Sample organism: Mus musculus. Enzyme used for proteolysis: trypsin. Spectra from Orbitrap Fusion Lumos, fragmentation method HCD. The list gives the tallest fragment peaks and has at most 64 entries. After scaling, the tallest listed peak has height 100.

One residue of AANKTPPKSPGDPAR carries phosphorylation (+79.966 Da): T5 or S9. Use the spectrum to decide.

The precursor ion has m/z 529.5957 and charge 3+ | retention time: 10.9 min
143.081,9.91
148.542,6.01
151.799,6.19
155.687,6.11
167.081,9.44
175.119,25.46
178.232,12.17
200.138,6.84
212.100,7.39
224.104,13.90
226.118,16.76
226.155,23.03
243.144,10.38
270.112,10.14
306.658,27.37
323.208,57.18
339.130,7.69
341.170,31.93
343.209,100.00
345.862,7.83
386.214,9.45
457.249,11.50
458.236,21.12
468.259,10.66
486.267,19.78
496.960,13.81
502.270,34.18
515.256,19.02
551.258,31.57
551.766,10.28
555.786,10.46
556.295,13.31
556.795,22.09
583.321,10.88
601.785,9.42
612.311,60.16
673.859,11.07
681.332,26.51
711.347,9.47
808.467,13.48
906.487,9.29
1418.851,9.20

Judged by b(5) at 486.267, y(10)++ at 551.258 and b(8) at 808.467, the fit is to S9 and not to T5. The modification is assigned to S9: AANKTPPKS[+79.9663]PGDPAR.

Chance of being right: 99%
Explained peaks:
175.119  y(1)
343.209  y(3)
458.236  y(4)
515.256  y(5)
612.311  y(6)
306.658  y(6)++
551.258  y(10)++
601.785  y(11)++
143.081  b(2)
486.267  b(5)
583.321  b(6)
808.467  b(8)
681.332  y(7)-H3PO4
341.170  y(7)-H3PO4++
906.487  y(9)-H3PO4
502.270  y(10)-H3PO4++
673.859  y(13)-H3PO4++
468.259  b(5)-H2O
226.155  int(PK)
243.144  int(NK)
323.208  int(PPK)